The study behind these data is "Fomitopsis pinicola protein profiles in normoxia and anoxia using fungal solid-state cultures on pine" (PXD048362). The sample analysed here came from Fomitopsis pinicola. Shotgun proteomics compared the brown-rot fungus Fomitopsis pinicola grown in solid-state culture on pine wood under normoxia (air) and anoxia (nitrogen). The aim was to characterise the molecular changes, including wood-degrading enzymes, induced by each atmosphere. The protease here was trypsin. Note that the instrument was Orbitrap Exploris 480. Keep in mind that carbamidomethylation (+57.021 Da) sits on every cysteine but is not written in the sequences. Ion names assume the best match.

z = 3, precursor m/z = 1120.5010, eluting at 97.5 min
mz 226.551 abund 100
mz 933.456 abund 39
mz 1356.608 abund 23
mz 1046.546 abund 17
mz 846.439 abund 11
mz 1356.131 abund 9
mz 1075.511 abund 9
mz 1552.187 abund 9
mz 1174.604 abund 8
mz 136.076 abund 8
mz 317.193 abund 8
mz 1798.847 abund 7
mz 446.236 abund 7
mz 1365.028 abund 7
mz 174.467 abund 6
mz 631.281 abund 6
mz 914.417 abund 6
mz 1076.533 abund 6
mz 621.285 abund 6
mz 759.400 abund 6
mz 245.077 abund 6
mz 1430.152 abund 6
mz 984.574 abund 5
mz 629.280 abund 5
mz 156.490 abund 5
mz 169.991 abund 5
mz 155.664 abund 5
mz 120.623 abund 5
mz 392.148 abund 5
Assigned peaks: Y immonium 136.08, y3 317.19, internal-DEF 392.15, y4 446.24, y7 759.40, y8 846.44, y9 933.46, y10 1046.55, y11 1174.60
Call: ASVDEFPFCCHLVSDEYEQLSSEALEAAR - highly likely, 90%
Calculated mass: 3358.4758 Da | Error: +1.6 ppm | Bond coverage: 7 of 28 | Precursor neutral mass: 3358.481 Da